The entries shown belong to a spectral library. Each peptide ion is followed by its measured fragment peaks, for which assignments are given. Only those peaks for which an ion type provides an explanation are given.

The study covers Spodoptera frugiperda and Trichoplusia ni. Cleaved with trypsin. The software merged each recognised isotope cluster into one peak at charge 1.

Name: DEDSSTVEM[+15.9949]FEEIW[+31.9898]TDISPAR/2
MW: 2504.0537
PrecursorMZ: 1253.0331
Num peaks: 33
120.081 16 imm F
173.129 5 internal TV-28
175.119 42 y1
183.113 5 internal TV-18
201.123 8 internal TV
203.066 19 internal DS
217.082 20 a2
245.077 52 b2
259.073 5 internal EM[+15.9949]-18
277.088 7 internal EM[+15.9949]
277.118 6 internal FE
326.181 6 y3-17
343.209 73 y3
360.105 45 b3
376.154 6 internal VEM[+15.9949]
429.126 7 b4-18
430.242 100 y4
447.137 45 b4
543.324 79 y5
617.205 15 b6-18
658.353 21 y6
716.270 6 b7-18
759.401 18 y7
960.439 41 y8-17
977.471 83 y8
1090.553 58 y9
1201.585 6 y10-18
1219.601 53 y10
1348.638 55 y11
1495.714 44 y12
1578.738 37 y13-64
1642.760 7 y13
1707.783 64 y14-64
Match probability: 0.90